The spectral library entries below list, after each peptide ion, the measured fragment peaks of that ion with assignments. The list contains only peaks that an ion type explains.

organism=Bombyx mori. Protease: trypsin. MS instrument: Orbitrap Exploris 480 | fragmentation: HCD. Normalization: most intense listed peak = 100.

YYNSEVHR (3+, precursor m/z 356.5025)
112.087 2 imm R-NH3
136.076 100 imm Y
156.593 2 y2^2
158.093 2 y1-NH3
174.088 2 internal NS-CO
175.119 16 y1
202.083 2 internal NS
206.126 2 y3^2
261.644 2 y4-H2O^2
278.115 2 internal YN
295.151 2 y2-NH3
299.140 4 a2
312.180 8 y2
314.164 2 y5^2
411.247 7 y3
540.291 5 y4
627.322 10 y5
724.339 2 y6-NH3
741.364 5 y6
ID confidence: 0.99

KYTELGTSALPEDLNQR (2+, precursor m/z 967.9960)
175.119 13 y1
185.129 4 internal AL
231.098 7 internal TE
274.156 4 b2-H2O
292.166 12 b2
303.178 7 y2
344.182 5 internal TEL
393.215 6 b3
394.161 5 internal YTE
417.222 6 y3
494.265 4 a4
504.246 5 b4-H2O
522.257 10 b4
530.306 31 y4
607.346 13 a5
617.331 7 b5-H2O
635.343 14 b5
645.339 11 y5
692.362 6 b6
775.399 6 b7-H2O
793.409 8 b7
854.407 8 y7-NH3
871.429 100 y7
880.442 5 b8
923.486 6 a9
933.475 6 b9-H2O
951.482 13 b9
958.989 22 p-H2O^2
984.514 27 y8
1036.566 5 a10
1037.536 7 y9-H2O
1046.560 6 b10-H2O
1055.551 25 y9
1064.565 25 b10
1142.584 37 y10
1243.631 26 y11
1282.646 5 y12-H2O
1300.652 88 y12
1405.695 4 b13
1413.739 32 y13
1542.774 14 y14
1643.831 26 y15
1806.899 10 y16
ID confidence: 0.99

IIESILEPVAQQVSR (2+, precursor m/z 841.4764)
169.134 2 internal PV-CO
173.129 2 internal SI-CO
175.119 8 y1
197.129 2 internal PV
199.072 3 internal ES-H2O
199.181 31 a2
201.124 3 internal SI
215.139 2 internal IE-CO
217.081 2 internal ES
227.176 27 b2
243.134 9 internal IE
262.152 3 y2
296.198 4 internal SIL-H2O
312.156 13 internal IES-H2O
314.209 4 internal SIL
330.167 9 internal IES
356.220 12 b3
415.257 3 a4
425.241 26 b4-H2O
442.753 3 y8^2
443.251 19 b4
489.278 2 y4
528.342 4 a5
538.325 11 b5-H2O
556.337 7 b5
617.338 3 y5
688.376 6 y6
787.446 2 y7
867.476 4 y8-NH3
884.497 100 y8
995.529 3 y9-H2O
1013.540 40 y9
1108.615 2 y10-H2O
1126.625 58 y10
1239.711 8 y11
1326.743 13 y12
1437.769 2 y13-H2O
1455.786 14 y13
ID confidence: 0.99

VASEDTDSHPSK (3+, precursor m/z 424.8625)
143.118 35 a2
147.113 100 y1
157.097 7 y3-H2O^2
171.113 22 b2
226.119 17 y4-NH3^2
234.146 12 y2
240.136 7 b3-H2O
331.199 38 y3
332.108 7 internal SED
499.214 11 y9-H2O^2
542.735 7 y10-H2O^2
551.734 9 y10^2
555.283 11 y5
771.363 12 y7
886.383 28 y8
ID confidence: 0.99